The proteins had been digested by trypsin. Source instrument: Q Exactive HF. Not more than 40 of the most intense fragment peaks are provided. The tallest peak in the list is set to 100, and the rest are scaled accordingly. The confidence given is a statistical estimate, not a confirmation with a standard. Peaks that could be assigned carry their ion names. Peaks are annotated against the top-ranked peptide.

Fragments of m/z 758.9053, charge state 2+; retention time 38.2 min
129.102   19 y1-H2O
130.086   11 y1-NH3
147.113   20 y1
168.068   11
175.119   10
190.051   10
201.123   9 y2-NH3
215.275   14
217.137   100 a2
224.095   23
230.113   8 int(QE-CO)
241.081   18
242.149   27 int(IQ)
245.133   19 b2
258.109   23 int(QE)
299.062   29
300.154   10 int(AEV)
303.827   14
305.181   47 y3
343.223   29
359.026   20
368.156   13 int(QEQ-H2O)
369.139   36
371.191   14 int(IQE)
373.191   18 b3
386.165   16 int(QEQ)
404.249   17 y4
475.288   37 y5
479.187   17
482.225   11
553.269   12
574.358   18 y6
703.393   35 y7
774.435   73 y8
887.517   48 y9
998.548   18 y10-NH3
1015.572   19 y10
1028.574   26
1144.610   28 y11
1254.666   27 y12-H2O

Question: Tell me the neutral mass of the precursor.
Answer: By the relation M = (m/z − 1.00728) × 2, M is 1515.796 Da.

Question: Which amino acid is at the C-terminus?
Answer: Lysine (K).

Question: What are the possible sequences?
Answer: MIQEQLAEVAVSAK, near certain

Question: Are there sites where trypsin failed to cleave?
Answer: Missed cleavages: none.

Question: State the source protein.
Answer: Collagen alpha-2(IX) chain (Col9a2, Q07643), residues 531 to 544.